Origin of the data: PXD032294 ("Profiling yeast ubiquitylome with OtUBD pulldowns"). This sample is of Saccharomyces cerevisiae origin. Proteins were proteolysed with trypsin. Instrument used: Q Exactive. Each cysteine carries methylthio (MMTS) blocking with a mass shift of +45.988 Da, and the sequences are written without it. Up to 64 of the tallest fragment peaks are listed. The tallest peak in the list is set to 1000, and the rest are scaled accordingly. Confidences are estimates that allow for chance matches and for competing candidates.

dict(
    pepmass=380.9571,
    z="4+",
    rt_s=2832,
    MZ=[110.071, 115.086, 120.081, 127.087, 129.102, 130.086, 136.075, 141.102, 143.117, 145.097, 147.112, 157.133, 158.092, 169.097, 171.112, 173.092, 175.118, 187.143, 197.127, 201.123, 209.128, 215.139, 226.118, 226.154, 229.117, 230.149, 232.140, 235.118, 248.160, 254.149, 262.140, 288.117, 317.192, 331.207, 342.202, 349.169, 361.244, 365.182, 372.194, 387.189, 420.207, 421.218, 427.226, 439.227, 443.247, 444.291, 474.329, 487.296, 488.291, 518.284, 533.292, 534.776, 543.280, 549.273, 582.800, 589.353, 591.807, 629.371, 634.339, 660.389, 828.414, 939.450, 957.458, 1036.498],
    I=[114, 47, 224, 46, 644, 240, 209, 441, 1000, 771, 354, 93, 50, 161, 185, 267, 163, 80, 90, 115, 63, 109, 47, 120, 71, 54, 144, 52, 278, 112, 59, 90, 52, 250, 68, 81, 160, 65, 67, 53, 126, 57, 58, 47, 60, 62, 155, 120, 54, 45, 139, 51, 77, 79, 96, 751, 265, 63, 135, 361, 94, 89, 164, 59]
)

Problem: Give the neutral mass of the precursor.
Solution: By the relation M = (m/z − 1.00728) × 4, M is 1519.799 Da.

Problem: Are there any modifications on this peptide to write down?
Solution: No reportable modification.

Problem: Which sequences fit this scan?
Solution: GLAPPKEGHTLASDK
Confidence: 0.99

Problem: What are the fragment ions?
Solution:
ion	m/z
imm. H	110.071
y1-H2O	129.102
y1-NH3	130.086
a2	143.117
y1	147.112
b2	171.112
y2	262.140
y3	349.169
internal LASD	387.189
y4	420.207
y12 3+	427.226
y5	533.292
y10 2+	543.280
internal PKEGH	549.273
y11-H2O 2+	582.800
y11 2+	591.807
y6	634.339
y8	828.414
y9-H2O	939.450
y9	957.458